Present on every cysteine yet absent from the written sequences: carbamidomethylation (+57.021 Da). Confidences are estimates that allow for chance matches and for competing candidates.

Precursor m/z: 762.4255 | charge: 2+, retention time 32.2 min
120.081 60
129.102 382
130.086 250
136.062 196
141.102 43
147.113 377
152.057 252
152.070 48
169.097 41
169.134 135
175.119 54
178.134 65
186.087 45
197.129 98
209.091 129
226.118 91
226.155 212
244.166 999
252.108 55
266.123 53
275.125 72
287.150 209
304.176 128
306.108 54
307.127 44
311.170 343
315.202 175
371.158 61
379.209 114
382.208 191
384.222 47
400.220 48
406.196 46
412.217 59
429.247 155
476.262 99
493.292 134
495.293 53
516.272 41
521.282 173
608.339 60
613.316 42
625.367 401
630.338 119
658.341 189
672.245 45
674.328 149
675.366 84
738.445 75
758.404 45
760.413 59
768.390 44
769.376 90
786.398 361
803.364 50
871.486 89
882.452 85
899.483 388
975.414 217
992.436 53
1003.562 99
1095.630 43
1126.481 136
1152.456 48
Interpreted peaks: y1 at 147.113, y2 at 244.166, y3 at 315.202, y4 at 429.247, y6 at 625.367, y7 at 738.445, y9 at 1003.562, b4 at 384.222, b5 at 521.282, b6 at 658.341, b7 at 786.398, b8 at 899.483, y1-H2O at 129.102, y1-NH3 at 130.086, y2-H2O at 226.155, y4-NH3 at 412.217, y6-NH3 at 608.339, b7-H2O at 768.390, b7-NH3 at 769.376, b8-NH3 at 882.452, a7 at 758.404, a8 at 871.486, int(AP-CO) at 141.102, int(AP) at 169.097, int(PV-CO) at 169.134, int(NA) at 186.087, int(PV) at 197.129, int(NH) at 252.108, int(HQ) at 266.123, int(HH) at 275.125, int(PVN) at 311.170, int(HQI) at 379.209, int(PVNA) at 382.208, int(HQIP) at 476.262
Possible sequences:
#1 LGVNHHQIPVNAPK	99%
PTMs: none; Monoisotopic mass: 1522.8368 Da; Cleavages seen: 9 of 13; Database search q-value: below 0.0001; Observed mass: 1522.836 Da; Order not shown by the fragments: L1-N4, P9-V10

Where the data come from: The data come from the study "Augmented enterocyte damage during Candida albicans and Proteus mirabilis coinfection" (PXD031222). Species listed for the study: Candida albicans and Proteus mirabilis HI4320. Sample details: strain: HI4320; medium: KBM cell culture medium; treatment: none (unconditioned medium); time: 5 h. enzyme=trypsin. Data acquired on Q Exactive HF.